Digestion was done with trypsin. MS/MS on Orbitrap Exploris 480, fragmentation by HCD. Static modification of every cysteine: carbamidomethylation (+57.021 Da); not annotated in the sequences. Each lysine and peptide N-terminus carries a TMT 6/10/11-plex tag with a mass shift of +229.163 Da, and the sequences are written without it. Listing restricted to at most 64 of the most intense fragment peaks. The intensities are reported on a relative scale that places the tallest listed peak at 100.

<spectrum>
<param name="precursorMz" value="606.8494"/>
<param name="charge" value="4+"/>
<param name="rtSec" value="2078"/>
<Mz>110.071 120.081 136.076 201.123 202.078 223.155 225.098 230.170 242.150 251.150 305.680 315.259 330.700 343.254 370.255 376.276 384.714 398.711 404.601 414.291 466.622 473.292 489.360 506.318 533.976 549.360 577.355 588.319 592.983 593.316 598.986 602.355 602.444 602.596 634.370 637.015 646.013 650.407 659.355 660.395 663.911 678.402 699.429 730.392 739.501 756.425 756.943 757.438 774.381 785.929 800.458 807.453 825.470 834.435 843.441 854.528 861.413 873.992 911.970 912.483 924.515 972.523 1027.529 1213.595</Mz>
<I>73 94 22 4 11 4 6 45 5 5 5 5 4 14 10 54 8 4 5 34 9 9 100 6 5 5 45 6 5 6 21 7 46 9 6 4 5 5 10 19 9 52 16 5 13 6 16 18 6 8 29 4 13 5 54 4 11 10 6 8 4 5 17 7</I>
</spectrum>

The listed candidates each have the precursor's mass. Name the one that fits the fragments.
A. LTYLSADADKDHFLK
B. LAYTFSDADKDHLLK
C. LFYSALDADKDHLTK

Answer: B, LAYTFSDADKDHLLK.

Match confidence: firm, 99%
Matched peaks:
110.07: imm H
120.08: imm F
136.08: imm Y
223.16: int(HL-CO)
230.17: whole tag
251.15: int(HL)
315.26: a1+
343.25: b1+
370.26: y4++
376.28: y1+
404.60: y6+++
414.29: b2+
466.62: y8+++
473.29: int(DK)
489.36: y2+
533.98: y10+++
549.36: a3+
577.36: b3+
588.32: int(DKD)
602.44: y3+
602.60: parent-NH3++++
646.01: b13+++
650.41: a4+
659.36: int(DADK)
660.40: b4-H2O+
663.91: y7++
678.40: b4+
699.43: y8++
739.50: y4+
756.94: y9++
757.44: y9++ iso1
785.93: b10++
800.46: y10++
807.45: b5-H2O+
825.47: b5+
834.44: b11-H2O++
843.44: b11++
854.53: y5+
873.99: y11++
911.97: b12++
924.52: y12++
1027.53: b7+
1213.60: b9+